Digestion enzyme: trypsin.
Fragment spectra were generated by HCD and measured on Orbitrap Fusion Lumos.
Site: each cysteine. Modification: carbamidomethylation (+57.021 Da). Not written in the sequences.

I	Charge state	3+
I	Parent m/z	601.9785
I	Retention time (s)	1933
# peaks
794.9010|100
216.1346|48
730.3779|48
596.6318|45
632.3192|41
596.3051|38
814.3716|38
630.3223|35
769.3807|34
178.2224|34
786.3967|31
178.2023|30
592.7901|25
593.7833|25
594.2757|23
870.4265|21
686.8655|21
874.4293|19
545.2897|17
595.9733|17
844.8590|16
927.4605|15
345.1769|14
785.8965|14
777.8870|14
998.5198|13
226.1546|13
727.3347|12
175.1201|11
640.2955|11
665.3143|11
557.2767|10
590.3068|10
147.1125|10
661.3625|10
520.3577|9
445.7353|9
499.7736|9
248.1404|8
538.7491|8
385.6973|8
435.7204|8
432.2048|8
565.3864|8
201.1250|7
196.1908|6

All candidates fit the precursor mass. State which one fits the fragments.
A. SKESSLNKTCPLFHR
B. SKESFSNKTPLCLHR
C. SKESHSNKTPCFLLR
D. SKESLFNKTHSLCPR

SKESLFNKTHSLCPR, choice D.

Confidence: 0.99
Ion assignments: 175.1201 = y1+, 632.3192 = y5+, 769.3807 = y6+, 870.4265 = y7+, 435.7204 = y7++, 998.5198 = y8+, 730.3779 = y12++, 794.9010 = y13++, 216.1346 = b2+, 345.1769 = b3+, 432.2048 = b4+, 545.2897 = b5+, 630.3223 = b11++, 686.8655 = b12++, 785.8965 = y13-H2O++, 595.9733 = precursor-H2O+++, 596.3051 = precursor-NH3+++, 201.1250 = internal SL